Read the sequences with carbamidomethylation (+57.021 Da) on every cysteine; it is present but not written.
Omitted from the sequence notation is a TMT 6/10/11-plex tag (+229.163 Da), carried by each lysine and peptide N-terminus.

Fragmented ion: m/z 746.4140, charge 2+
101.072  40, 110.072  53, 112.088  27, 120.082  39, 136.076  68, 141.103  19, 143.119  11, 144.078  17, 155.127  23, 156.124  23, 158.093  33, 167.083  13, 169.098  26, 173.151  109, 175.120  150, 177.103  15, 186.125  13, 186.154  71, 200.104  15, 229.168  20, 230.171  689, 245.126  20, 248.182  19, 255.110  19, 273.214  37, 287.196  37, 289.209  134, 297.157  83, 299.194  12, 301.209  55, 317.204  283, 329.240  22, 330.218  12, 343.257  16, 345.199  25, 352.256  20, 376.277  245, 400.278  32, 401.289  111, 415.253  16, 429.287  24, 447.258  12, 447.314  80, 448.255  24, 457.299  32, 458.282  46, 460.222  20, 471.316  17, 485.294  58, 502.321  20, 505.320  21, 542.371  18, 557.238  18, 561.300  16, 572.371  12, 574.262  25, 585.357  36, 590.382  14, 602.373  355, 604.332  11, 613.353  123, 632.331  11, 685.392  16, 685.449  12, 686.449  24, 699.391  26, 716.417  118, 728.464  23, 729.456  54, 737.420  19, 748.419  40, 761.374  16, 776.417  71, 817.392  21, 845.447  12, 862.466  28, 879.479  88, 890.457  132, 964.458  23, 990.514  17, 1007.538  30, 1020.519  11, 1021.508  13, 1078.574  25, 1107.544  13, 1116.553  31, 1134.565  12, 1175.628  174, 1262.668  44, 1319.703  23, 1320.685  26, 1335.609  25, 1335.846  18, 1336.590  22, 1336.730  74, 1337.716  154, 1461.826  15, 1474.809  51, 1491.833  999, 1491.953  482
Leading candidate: SPAQYNPEK 99%
Mods: only the fixed ones
Formula: C61[13C]8H108N14[15N]2O20
Precursor mass error: -0.0 ppm
Source protein: Glutamate--tRNA ligase (gltX, Q0K926)
Position in protein: 300-308
Taxon: Cupriavidus necator
Neutral mass: 1490.813 Da
Residues whose order the peaks leave open: none
Peaks accounted for: y1 at 376.277 | y2 at 505.320 | y3 at 602.373 | y4 at 716.417 | y5 at 879.479 | y6 at 1007.538 | y7 at 1078.574 | y8 at 1175.628 | b1 at 317.204 | b3 at 485.294 | b4 at 613.353 | b5 at 776.417 | b6 at 890.457 | b8 at 1116.553 | y4-NH3 at 699.391 | y6-NH3 at 990.514 | a1 at 289.209 | a3 at 457.299 | a4 at 585.357 | a5 at 748.419 | a6 at 862.466 | p at 1491.833 | int(PAQ) at 297.157 | int(PAQY) at 460.222 | int(PAQYN) at 574.262 | imm Q at 101.072 | imm Y at 136.076 | whole tag at 230.171

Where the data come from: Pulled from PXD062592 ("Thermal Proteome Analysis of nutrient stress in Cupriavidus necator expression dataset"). The sample was taken from Cupriavidus necator H16. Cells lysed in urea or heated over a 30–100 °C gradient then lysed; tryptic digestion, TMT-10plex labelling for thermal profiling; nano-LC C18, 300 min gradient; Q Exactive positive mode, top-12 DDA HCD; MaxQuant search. Sample conditions: strain: H16; material: cells. The digest was prepared with trypsin. Acquisition instrument: Q Exactive. Fragments with a clear isotope pattern were recalculated as singly charged ions.